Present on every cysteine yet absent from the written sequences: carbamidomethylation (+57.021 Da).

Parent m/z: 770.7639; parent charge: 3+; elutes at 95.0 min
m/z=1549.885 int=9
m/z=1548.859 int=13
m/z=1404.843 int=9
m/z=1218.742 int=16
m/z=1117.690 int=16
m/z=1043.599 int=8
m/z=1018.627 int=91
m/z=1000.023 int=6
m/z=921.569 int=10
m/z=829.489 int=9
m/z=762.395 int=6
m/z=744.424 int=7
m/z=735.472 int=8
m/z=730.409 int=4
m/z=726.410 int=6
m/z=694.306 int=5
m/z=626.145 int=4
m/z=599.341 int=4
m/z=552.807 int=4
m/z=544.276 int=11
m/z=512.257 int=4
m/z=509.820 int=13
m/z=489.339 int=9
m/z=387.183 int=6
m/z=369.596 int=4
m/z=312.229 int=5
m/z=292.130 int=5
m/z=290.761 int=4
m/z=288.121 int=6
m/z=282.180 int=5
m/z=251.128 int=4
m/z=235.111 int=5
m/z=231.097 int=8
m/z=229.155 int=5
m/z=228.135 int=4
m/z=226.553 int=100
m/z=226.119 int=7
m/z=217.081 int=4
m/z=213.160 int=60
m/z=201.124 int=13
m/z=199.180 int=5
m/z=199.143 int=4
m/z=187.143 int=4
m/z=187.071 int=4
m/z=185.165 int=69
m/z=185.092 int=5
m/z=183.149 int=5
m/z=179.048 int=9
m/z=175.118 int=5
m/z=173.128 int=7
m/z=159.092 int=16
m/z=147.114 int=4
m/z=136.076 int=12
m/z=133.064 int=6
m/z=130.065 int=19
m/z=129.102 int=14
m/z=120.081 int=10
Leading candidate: IVVTDAYGSWTVPSVFVTLKK
Certainty: 99%
Mods: none; Molecular formula: C110H172N24O30; Monoisotopic mass: 2309.2671 Da; Precursor mass error: +1.2 ppm; Explained intensity: 62%; Backbone bonds with an ion: 12 of 20; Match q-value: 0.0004; Source protein: Peptidase S8 (CBS1_04240, A0ABX5QRB4); Taxon: Fervidobacterium changbaicum; Order not fixed by the main ion series: I1-V2, T4-A6, G8-S9, S14-V15, F16-V17, T18-K20
Fragment annotation: 120.081 (imm. F), 129.102 (y1-H2O), 136.076 (imm. Y), 147.114 (y1), 159.092 (imm. W), 173.128 (int VT-CO), 185.092 (int PS), 185.165 (a2), 187.071 (int DA), 199.143 (int VV), 201.124 (int VT), 213.160 (b2), 217.081 (int TD), 288.121 (int TDA), 292.130 (int AYG), 312.229 (b3), 387.183 (int VTDA), 489.339 (y4), 509.820 (y9²⁺), 599.341 (b6), 735.472 (y6), 762.395 (b7), 921.569 (y8), 1000.023 (y18²⁺), 1018.627 (y9), 1117.690 (y10), 1218.742 (y11), 1404.843 (y12), 1548.859 (y14)

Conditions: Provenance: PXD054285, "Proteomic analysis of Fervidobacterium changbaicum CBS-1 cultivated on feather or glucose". The analysed material came from Fervidobacterium changbaicum. Experimental condition: strain: CBS-1; genome: CP026721. The sample was digested using trypsin. Data acquired on Orbitrap Exploris 480.